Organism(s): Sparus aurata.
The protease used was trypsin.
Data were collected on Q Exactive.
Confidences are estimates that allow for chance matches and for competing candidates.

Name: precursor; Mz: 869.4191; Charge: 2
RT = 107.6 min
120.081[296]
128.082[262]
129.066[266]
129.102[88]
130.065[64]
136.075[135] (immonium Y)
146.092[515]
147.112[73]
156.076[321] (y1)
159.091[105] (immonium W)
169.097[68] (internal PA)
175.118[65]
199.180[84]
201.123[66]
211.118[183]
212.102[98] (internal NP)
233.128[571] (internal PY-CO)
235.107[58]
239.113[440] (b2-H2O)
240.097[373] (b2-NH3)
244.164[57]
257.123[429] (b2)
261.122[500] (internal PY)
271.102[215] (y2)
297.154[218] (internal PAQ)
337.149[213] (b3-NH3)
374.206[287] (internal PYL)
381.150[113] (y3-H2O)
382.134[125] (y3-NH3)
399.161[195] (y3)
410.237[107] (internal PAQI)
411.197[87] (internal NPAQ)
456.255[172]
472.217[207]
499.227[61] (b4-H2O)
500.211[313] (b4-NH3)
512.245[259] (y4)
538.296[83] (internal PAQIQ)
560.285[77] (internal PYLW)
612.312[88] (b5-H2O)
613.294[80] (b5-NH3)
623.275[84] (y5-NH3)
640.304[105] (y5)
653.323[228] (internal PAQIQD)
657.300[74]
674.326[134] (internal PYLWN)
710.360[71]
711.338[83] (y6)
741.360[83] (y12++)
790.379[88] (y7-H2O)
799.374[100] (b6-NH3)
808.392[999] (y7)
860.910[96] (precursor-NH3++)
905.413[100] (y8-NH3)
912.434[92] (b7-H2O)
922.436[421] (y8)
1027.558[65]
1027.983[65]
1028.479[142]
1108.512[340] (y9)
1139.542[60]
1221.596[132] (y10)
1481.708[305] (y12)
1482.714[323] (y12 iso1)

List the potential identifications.
1. QQPYLWNPAQIQDH (confident, 99%)

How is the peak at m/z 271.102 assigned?
The ion y2 accounts for m/z 271.102: the last 2 residues (DH), charge 1+.

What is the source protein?
Far upstream element-binding protein 3-like (LOC115581238, A0A671TP45), residues 549 to 562.